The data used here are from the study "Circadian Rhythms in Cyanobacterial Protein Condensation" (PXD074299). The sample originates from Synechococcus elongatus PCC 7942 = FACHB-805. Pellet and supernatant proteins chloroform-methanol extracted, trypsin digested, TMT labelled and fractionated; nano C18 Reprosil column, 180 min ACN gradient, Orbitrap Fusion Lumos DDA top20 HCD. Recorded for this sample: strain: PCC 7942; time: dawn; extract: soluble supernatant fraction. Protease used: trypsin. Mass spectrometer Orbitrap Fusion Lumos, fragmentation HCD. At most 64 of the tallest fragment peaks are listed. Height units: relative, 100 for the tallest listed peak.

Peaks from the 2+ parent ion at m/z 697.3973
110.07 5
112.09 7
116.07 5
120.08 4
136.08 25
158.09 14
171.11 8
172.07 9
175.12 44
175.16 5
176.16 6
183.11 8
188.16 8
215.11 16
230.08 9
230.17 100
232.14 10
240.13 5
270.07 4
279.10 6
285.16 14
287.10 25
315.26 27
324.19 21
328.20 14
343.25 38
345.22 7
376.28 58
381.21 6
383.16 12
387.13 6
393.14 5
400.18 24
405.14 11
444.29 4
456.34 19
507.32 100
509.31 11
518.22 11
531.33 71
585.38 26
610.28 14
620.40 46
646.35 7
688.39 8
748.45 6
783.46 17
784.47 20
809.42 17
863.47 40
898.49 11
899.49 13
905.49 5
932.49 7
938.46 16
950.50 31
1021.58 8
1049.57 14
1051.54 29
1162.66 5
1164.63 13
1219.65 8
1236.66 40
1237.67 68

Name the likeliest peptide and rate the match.
[TMT6plex]-LLEYDSVLGR
Posterior probability: 0.99

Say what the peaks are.
- 230.17: tag ion
- 531.33: y5
- 175.12: y1
- 863.47: b5
- 343.25: b1
- 950.50: b6
- 1051.54: y9
- 315.26: a1
- 585.38: b3
- 136.08: immonium Y
- 456.34: b2
- 809.42: y7
- 938.46: y8
- 215.11: y2-NH3
- 158.09: y1-NH3
- 328.20: y3-NH3
- 1049.57: b7
- 232.14: y2
- 171.11: internal LG
- 688.39: precursor-H2O²⁺
- 1021.58: a7
- 646.35: y6
- 112.09: immonium R-NH3
- 345.22: y3
- 932.49: b6-H2O
- 748.45: b4
- 279.10: internal YD
- 1162.66: b8
- 444.29: y4

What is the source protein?
Glyceraldehyde-3-phosphate dehydrogenase (gap2, Q9R6W2), residues 46 to 55 (other genes whose proteins hold it: 1).